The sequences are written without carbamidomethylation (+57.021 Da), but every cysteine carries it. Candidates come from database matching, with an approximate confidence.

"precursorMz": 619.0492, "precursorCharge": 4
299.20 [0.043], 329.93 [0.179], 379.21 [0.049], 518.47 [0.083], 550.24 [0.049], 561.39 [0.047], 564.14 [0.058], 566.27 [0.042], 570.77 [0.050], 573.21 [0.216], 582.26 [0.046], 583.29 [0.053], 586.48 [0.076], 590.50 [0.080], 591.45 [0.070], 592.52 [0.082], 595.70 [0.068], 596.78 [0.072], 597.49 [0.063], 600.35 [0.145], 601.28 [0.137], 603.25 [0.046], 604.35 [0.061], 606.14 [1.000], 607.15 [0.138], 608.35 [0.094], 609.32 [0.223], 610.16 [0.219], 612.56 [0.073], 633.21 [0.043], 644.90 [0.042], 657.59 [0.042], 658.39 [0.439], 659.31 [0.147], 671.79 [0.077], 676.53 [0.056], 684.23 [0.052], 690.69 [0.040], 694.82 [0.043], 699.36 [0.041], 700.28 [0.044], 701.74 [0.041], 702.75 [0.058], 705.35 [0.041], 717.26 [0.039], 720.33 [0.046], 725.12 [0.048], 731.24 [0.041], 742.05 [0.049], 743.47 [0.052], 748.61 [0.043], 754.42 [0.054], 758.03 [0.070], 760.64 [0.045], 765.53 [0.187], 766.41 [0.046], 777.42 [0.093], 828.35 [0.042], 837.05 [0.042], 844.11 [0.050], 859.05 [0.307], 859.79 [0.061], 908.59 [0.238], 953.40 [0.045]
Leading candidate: THIQDNHDGTYTVAYVPDLTGR (strong)
Chemical formula: C107H161N31O37 | Theoretical neutral mass: 2472.1670 Da | Error: +0.3 ppm | Explained intensity: 42% | Backbone bonds with an ion: 4 of 21 | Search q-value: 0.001 | From protein: Filamin A (FLNA, F7BH02) | Observed mass: 2472.168 Da
What each peak is:
y6^2	329.93
y5	561.39
b15^3	573.21
b16^3	606.14
y6	658.39
y6 isotope	659.31
b14^2	777.42
b15^2	859.05
b16^2	908.59

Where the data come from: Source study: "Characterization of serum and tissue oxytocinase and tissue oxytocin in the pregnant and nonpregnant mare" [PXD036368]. The sample originates from Equus caballus. Proteolysis was carried out with trypsin. The measurements were made on Orbitrap Fusion. MS2 resolution: low (0.5 m/z tolerance).